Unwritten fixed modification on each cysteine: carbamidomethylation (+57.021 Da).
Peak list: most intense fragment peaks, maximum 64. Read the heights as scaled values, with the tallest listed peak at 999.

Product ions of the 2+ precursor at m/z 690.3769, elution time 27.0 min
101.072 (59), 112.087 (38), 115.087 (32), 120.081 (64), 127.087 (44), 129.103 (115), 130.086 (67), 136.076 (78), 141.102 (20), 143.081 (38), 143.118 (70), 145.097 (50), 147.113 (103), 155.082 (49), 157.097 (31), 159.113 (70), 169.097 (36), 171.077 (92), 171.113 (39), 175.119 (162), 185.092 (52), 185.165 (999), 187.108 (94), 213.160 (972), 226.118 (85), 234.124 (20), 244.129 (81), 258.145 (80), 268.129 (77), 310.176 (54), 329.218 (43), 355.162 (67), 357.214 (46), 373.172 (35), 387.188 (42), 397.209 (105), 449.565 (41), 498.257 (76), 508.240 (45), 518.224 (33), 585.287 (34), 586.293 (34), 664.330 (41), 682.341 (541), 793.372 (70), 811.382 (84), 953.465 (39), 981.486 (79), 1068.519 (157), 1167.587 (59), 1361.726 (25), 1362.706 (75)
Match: VLVSGLEPSTSYK
Probability: 0.99
Mods: none
Chemical formula: C62H102N14O21
Calculated monoisotopic mass: 1378.7344 Da
Error: +3.5 ppm
Backbone bonds with an ion: 10 of 12
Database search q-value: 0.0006
Order taken from the database: V1-L2, G5-L6
Assigned peaks: y1-H2O+ at 129.103, y1-NH3+ at 130.086, imm. Y at 136.076, internal-GL-CO at 143.118, y1+ at 147.113, internal-PS-CO at 157.097, internal-VS-CO at 159.113, internal-VS-H2O at 169.097, internal-GL at 171.113, internal-PS at 185.092, a2+ at 185.165, internal-VS at 187.108, b2+ at 213.160, internal-VSG-H2O at 226.118, internal-VSG at 244.129, internal-SGL at 258.145, y2+ at 310.176, internal-LVSG at 357.214, internal-PSTS at 373.172, internal-SGLE at 387.188, y3+ at 397.209, y4+ at 498.257, y5+ at 585.287, y6-H2O+ at 664.330, y6+ at 682.341, y7-H2O+ at 793.372, y7+ at 811.382, y9+ at 981.486, y10+ at 1068.519, y11+ at 1167.587

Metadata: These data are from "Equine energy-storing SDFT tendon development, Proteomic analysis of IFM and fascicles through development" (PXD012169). The sample under study is from Equus caballus. The sample: material: superficial digital flexor tendon interfascicular matrix. Peptides were generated by digestion with trypsin. MS instrument: Q Exactive.